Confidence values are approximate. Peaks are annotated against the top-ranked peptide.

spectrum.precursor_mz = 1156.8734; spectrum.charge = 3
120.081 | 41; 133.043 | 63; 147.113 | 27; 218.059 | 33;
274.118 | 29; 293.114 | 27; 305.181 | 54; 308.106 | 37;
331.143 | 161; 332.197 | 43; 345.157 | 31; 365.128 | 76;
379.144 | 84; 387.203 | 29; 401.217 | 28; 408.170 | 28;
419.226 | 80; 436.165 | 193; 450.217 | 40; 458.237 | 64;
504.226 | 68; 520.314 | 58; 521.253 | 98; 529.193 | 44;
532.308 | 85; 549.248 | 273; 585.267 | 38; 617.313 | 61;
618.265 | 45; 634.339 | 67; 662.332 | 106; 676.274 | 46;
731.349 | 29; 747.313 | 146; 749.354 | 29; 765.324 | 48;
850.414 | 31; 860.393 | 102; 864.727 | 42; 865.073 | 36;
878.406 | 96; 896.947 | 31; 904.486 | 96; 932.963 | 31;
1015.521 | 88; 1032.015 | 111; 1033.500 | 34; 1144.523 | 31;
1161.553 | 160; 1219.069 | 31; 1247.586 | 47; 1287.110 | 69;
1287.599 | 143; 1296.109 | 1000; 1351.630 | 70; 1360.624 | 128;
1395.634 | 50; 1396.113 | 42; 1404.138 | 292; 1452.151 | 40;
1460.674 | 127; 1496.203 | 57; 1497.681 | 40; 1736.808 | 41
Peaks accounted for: 147.113: y_1 +K, 305.181: y_3 +GT, 419.226: y_4 +N, 532.308: y_5 +L, 904.486: y_8 +SWV, 896.947: y_17²⁺, 1032.015: y_21²⁺, 1161.553: y_24²⁺ +GSD, 1219.069: y_25²⁺ +N(+0.98), 1247.586: y_26²⁺ +G, 1296.109: y_27²⁺ +P, 1360.624: y_28²⁺ +E, 1404.138: y_29²⁺ +S, 1460.674: y_30²⁺ +L, 1496.203: y_31²⁺ +A, 331.143: b_3 +IGC(+57.02), 549.248: b_5 +FA, 662.332: b_6 +L, 749.354: b_7 +S, 878.406: b_8 +E, 401.217: y_4-H2O, 1287.110: y_27-H2O²⁺, 1287.599: y_27-NH3²⁺, 1351.630: y_28-H2O²⁺, 1395.634: y_29-NH3²⁺, 1452.151: y_30-NH3²⁺, 731.349: b_7-H2O, 860.393: b_8-H2O, 521.253: a_5, 634.339: a_6, 850.414: a_8, 218.059: GC(+57.02) internal, 274.118: SW internal, 308.106: C(+57.02)F internal, 332.197: FAL internal, 365.128: GC(+57.02)F internal, 379.144: C(+57.02)FA internal, 436.165: GC(+57.02)FA internal, 529.193: PGN(+0.98)GSD internal, 120.081: imm F, 133.043: imm C(cam)
Hits:
- IGC(+57.02)FALSEPGN(+0.98)GSDAGAASTTARAEGDSWVLNGTK, 90%
Modified residues: carbamidomethylation on C3 and deamidation on N11
Calculated monoisotopic mass: 3467.5899 Da
Intensity explained: 80%
Backbone bonds with an ion: 16 of 34
Species: Homo sapiens
Precursor neutral mass: 3467.598 Da

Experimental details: The sample derives from Homo sapiens. Conditions of this sample: material: colorectal tissue, microdissected cells (FFPE); clinical group: adenoma. For digestion, trypsin was used. Fragmentation technique: HCD.